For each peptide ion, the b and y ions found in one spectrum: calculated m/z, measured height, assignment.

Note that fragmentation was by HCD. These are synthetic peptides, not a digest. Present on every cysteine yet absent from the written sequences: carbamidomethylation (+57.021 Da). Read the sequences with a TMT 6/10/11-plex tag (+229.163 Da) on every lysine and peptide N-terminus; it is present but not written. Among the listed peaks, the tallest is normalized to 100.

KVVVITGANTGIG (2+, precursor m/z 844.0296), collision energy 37
189.12(8) (y(2))
549.89(51) (b(6)²⁺)
578.40(100) (b(7)²⁺)
587.43(37) (b(1))
613.92(64) (b(8)²⁺)
670.94(53) (b(9)²⁺)
686.50(32) (b(2))
721.46(8) (b(10)²⁺)
749.97(8) (b(11)²⁺)
785.56(54) (b(3))
884.63(58) (b(4))
997.72(29) (b(5))
1098.77(12) (b(6))
1155.79(11) (b(7))
1226.82(10) (b(8))
1340.87(3) (b(9))

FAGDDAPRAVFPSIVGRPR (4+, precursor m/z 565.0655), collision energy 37
175.12(7) (y(1))
243.15(2) (y(4)²⁺)
272.17(9) (y(2))
292.68(9) (y(5)²⁺)
349.23(6) (y(6)²⁺)
377.24(8) (b(1))
428.27(3) (y(3))
441.27(15) (y(8)²⁺)
448.28(5) (b(2))
484.62(5) (y(13)³⁺)
485.29(16) (y(4))
505.30(4) (b(3))
508.30(100) (y(14)³⁺)
514.80(7) (y(9)²⁺)
530.27(3) (b(8)²⁺)
546.65(43) (y(15)³⁺)
564.34(5) (y(10)²⁺)
584.36(13) (y(5))
599.86(9) (y(11)²⁺)
604.00(1) (y(17)³⁺)
615.33(14) (b(10)²⁺)
620.32(24) (b(4))
627.67(3) (y(18)³⁺)
662.70(2) (b(17)³⁺)
688.86(19) (b(11)²⁺)
695.05(2) (b(18)³⁺)
697.45(2) (y(6))
735.35(29) (b(5))
761.95(1) (y(14)²⁺)
780.90(12) (b(13)²⁺)
784.48(2) (y(7))
806.39(4) (b(6))
837.45(3) (b(14)²⁺)
881.53(2) (y(8))
905.49(1) (y(17)²⁺)
941.01(3) (y(18)²⁺)

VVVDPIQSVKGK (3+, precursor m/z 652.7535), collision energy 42
329.24(100) (b(1))
376.28(11) (y(1))
395.78(8) (y(3)²⁺)
428.31(59) (b(2))
433.30(35) (y(2))
445.32(6) (y(4)²⁺)
488.83(11) (y(5)²⁺)
527.38(20) (b(3))
552.86(13) (y(6)²⁺)
609.40(4) (y(7)²⁺)
642.40(90) (b(4))
657.93(60) (y(8)²⁺)
715.44(7) (y(9)²⁺)
739.46(6) (b(5))
762.48(2) (b(10)²⁺)
764.98(4) (y(10)²⁺)
790.56(11) (y(3))
814.51(5) (y(11)²⁺)
852.54(6) (b(6))
889.62(5) (y(4))
976.66(11) (y(5))
980.60(3) (b(7))
1067.63(2) (b(8))
1104.71(5) (y(6))
1217.80(1) (y(7))

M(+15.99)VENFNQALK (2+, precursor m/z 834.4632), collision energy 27
376.28(100) (y(1))
377.21(49) (b(1))
476.27(22) (b(2))
489.36(42) (y(2))
560.40(39) (y(3))
605.32(36) (b(3))
688.46(16) (y(4))
719.36(12) (b(4))
866.43(15) (b(5))
949.57(15) (y(6))
980.47(10) (b(6))
1063.61(33) (y(7))
1108.53(11) (b(7))
1179.57(20) (b(8))
1192.65(28) (y(8))
1291.72(27) (y(9))

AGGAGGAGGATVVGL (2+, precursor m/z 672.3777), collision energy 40
132.10(12) (y(1))
189.12(21) (y(2))
288.19(9) (y(3))
301.21(14) (b(1))
358.23(9) (b(2))
415.25(11) (b(3))
486.29(26) (b(4))
543.31(24) (b(5))
600.33(100) (b(6))
671.37(76) (b(7))
728.39(53) (b(8))
785.41(74) (b(9))
856.45(45) (b(10))
929.51(13) (y(12))
957.50(30) (b(11))
1056.56(4) (b(12))

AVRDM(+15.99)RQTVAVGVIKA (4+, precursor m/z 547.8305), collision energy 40
278.69(4) (b(3)²⁺)
301.21(3) (b(1))
325.52(1) (b(6)³⁺)
336.21(10) (b(4)²⁺)
368.20(1) (b(7)³⁺)
400.28(3) (b(2))
401.89(6) (b(8)³⁺)
434.91(7) (b(9)³⁺)
447.31(100) (y(2))
458.59(17) (b(10)³⁺)
487.77(2) (b(6)²⁺)
491.61(4) (b(11)³⁺)
510.62(14) (b(12)³⁺)
543.64(2) (b(13)³⁺)
560.40(50) (y(3))
581.34(1) (b(14)³⁺)
602.33(2) (b(8)²⁺)
651.86(2) (b(9)²⁺)
659.47(4) (y(4))
671.40(8) (b(4))
685.94(2) (y(11)²⁺)
687.38(6) (b(10)²⁺)
716.49(22) (y(5))
736.91(2) (b(11)²⁺)
765.42(9) (b(12)²⁺)
814.96(3) (b(13)²⁺)
815.56(3) (y(6))
886.59(2) (y(7))

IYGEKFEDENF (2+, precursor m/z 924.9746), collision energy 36
166.09(2) (y(1))
280.13(2) (y(2))
343.25(58) (b(1))
506.32(25) (b(2))
525.32(11) (b(5)²⁺)
563.34(11) (b(3))
598.86(11) (b(6)²⁺)
663.38(20) (b(7)²⁺)
692.38(27) (b(4))
720.89(100) (b(8)²⁺)
785.41(24) (b(9)²⁺)
842.44(19) (b(10)²⁺)
1049.64(3) (b(5))
1157.57(10) (y(7))
1196.71(1) (b(6))
1343.63(13) (y(9))
1440.78(4) (b(8))
1506.69(18) (y(10))

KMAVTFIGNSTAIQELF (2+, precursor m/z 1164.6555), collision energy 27
166.09(2) (y(1))
279.17(3) (y(2))
408.21(2) (y(3))
536.27(10) (y(4))
587.43(3) (b(1))
649.36(3) (y(5))
710.92(6) (b(9)²⁺)
718.47(2) (b(2))
754.44(9) (b(10)²⁺)
789.51(4) (b(3))
804.96(19) (b(11)²⁺)
821.44(1) (y(7))
840.48(57) (b(12)²⁺)
888.57(11) (b(4))
897.02(64) (b(13)²⁺)
961.05(45) (b(14)²⁺)
989.62(6) (b(5))
1025.57(100) (b(15)²⁺)
1079.54(2) (y(10))
1082.12(46) (b(16)²⁺)
1136.69(8) (b(6))
1192.62(2) (y(11))
1249.77(17) (b(7))
1306.80(3) (b(8))
1420.84(5) (b(9))
1507.87(3) (b(10))
1608.92(2) (b(11))
1679.96(4) (b(12))
1793.04(4) (b(13))

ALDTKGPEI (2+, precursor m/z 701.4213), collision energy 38
301.21(46) (b(1))
358.20(8) (y(3))
414.29(19) (b(2))
494.32(37) (b(5)²⁺)
522.83(29) (b(6)²⁺)
529.32(100) (b(3))
571.35(9) (b(7)²⁺)
630.37(14) (b(4))
635.87(71) (b(8)²⁺)
772.48(15) (y(5))
873.52(61) (y(6))
988.55(22) (y(7))
1101.64(18) (y(8))

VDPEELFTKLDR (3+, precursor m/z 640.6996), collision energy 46
175.12(61) (y(1))
290.15(5) (y(2))
329.24(23) (b(1))
380.75(1) (y(4)²⁺)
403.23(5) (y(3))
431.27(1) (y(5)²⁺)
444.27(100) (b(2))
504.81(2) (y(6)²⁺)
541.32(9) (b(3))
561.35(6) (y(7)²⁺)
625.87(3) (y(8)²⁺)
670.36(23) (b(4))
690.39(3) (y(9)²⁺)
738.92(16) (y(10)²⁺)
760.49(3) (y(4))
799.40(27) (b(5))
861.54(5) (y(5))
873.49(2) (b(11)²⁺)
912.49(7) (b(6))
1008.60(8) (y(6))
1059.56(3) (b(7))
1121.69(5) (y(7))
1250.73(3) (y(8))
1379.77(3) (y(9))
1476.83(3) (y(10))

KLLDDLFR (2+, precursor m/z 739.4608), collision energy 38
175.12(58) (y(1))
322.19(7) (y(2))
435.27(100) (y(3))
464.82(17) (b(4)²⁺)
522.33(65) (b(5)²⁺)
550.30(68) (y(4))
578.87(19) (b(6)²⁺)
587.43(22) (b(1))
652.40(11) (b(7)²⁺)
665.33(5) (y(5))
700.51(10) (b(2))
778.41(5) (y(6))
813.60(5) (b(3))
891.49(9) (y(7))
928.62(37) (b(4))
1043.65(39) (b(5))
1156.73(5) (b(6))
1303.80(11) (b(7))

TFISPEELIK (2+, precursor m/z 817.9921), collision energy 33
331.22(45) (b(1))
376.28(100) (y(1))
478.29(82) (b(2))
479.29(9) (y(6)²⁺)
489.36(36) (y(2))
591.37(91) (b(3))
602.44(27) (y(3))
678.40(82) (b(4))
731.49(18) (y(4))
904.50(18) (b(6))
957.58(100) (y(6))
1033.54(36) (b(7))
1044.61(73) (y(7))
1146.62(27) (b(8))
1157.70(27) (y(8))
1259.71(27) (b(9))
1304.77(27) (y(9))

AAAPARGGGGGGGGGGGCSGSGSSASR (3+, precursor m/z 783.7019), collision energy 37
175.12(60) (y(1))
301.21(60) (b(1))
372.24(40) (b(2))
384.24(40) (b(6)²⁺)
443.28(100) (b(3))
564.27(20) (y(6))
611.37(20) (b(5))
640.84(20) (b(15)²⁺)
669.35(20) (b(16)²⁺)
697.86(40) (b(17)²⁺)
708.33(40) (y(8))
777.87(40) (b(18)²⁺)
795.36(40) (y(9))
821.39(40) (b(19)²⁺)
849.90(40) (b(20)²⁺)
893.42(20) (b(21)²⁺)
921.93(20) (b(22)²⁺)
953.91(60) (y(24)²⁺)
989.43(40) (y(25)²⁺)
1008.96(20) (b(24)²⁺)
1024.95(60) (y(26)²⁺)
1087.99(40) (b(26)²⁺)

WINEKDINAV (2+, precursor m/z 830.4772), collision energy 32
416.25(24) (y(4))
529.33(12) (b(2))
565.34(6) (b(5)²⁺)
622.86(100) (y(9)²⁺)
643.38(5) (b(3))
679.40(27) (b(7)²⁺)
736.42(56) (b(8)²⁺)
771.94(39) (b(9)²⁺)
888.54(7) (y(6))
1017.58(3) (y(7))
1131.62(12) (y(8))
1244.70(12) (y(9))
1357.79(1) (b(7))